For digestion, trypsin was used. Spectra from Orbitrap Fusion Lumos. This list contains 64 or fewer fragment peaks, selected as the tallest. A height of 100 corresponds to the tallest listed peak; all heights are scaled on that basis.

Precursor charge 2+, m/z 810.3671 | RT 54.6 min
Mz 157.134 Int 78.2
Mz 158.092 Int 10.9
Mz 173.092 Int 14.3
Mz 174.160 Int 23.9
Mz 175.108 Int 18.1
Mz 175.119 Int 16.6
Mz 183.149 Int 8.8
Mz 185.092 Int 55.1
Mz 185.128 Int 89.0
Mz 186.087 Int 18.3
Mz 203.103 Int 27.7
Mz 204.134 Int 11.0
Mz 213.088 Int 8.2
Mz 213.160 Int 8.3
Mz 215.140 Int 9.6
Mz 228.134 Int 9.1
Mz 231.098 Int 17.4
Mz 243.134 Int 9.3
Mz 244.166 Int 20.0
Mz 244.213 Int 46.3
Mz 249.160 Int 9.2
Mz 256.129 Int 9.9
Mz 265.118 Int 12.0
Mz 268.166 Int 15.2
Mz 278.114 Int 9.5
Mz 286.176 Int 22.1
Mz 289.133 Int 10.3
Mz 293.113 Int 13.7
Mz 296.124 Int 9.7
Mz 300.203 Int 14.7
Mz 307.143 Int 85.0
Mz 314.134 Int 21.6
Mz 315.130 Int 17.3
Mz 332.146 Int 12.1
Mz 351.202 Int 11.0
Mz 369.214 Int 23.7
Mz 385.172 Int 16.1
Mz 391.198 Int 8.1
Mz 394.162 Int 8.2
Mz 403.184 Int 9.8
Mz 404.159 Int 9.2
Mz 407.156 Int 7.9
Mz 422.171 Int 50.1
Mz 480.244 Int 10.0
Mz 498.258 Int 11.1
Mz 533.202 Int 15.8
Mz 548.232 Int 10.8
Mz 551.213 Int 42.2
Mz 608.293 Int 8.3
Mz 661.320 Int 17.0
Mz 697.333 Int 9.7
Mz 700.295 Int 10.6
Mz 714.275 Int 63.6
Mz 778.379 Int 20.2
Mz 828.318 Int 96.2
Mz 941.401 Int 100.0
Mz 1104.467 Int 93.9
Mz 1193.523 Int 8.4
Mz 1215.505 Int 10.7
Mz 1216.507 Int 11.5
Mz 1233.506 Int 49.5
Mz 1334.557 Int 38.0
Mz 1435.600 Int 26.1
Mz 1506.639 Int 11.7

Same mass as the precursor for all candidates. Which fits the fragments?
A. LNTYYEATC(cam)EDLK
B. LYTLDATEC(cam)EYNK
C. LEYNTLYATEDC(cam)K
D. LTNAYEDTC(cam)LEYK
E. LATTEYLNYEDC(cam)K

E
b and y ions matched to peaks: 2 for A, 1 for B, 5 for C, 2 for D and 13 for E.

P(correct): 99%
Fragment assignments:
157.13 a2
173.09 int(AT)
175.11 int(TT-CO)
185.09 int(TT-H2O)
185.13 b2
203.10 int(TT)
213.09 int(TE-H2O)
228.13 int(LN)
231.10 int(TE)
265.12 int(EY-CO)
268.17 b3-H2O
278.11 int(NY)
286.18 b3
289.13 y2-H2O
293.11 int(EY)
307.14 y2
314.13 int(TTE-H2O)
332.15 int(TTE)
369.21 b4-H2O
391.20 int(YLN)
394.16 int(TEY)
403.18 int(ATTE)
404.16 y3-H2O
407.16 int(NYE)
422.17 y3
498.26 b5-H2O
533.20 y4-H2O
551.21 y4
661.32 b6-H2O
714.28 y5
828.32 y6
941.40 y7
1104.47 y8
1215.51 y9-H2O
1216.51 y9-H2O 13C
1233.51 y9
1334.56 y10
1435.60 y11
1506.64 y12